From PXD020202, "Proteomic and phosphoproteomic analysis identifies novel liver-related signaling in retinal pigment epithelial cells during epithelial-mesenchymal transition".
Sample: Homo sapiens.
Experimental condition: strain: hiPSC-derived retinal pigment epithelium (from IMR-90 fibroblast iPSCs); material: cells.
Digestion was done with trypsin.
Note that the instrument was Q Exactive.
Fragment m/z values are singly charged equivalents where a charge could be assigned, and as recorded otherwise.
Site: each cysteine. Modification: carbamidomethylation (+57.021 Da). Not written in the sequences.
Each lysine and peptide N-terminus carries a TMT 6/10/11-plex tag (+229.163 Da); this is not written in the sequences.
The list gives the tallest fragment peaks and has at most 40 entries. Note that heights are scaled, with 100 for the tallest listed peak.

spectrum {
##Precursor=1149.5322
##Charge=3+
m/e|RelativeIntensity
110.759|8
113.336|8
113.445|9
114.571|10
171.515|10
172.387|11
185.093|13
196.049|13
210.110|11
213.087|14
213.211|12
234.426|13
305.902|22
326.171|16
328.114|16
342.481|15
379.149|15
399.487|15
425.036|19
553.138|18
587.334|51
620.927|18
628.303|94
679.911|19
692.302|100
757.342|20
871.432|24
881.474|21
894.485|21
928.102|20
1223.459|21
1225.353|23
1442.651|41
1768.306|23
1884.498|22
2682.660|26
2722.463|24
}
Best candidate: TQQFFDEMADPDLLEESSSLLEPSEM[+15.9949]GR
Certainty: 60%
Observed mass: 3445.575 Da
Marked peaks: 326.17 = internal PDL; 328.11 = internal DPD; 587.33 = b3; 628.30 = y6-CH4SO; 692.30 = y6; 757.34 = y7-CH4SO; 881.47 = b5; 1442.65 = b10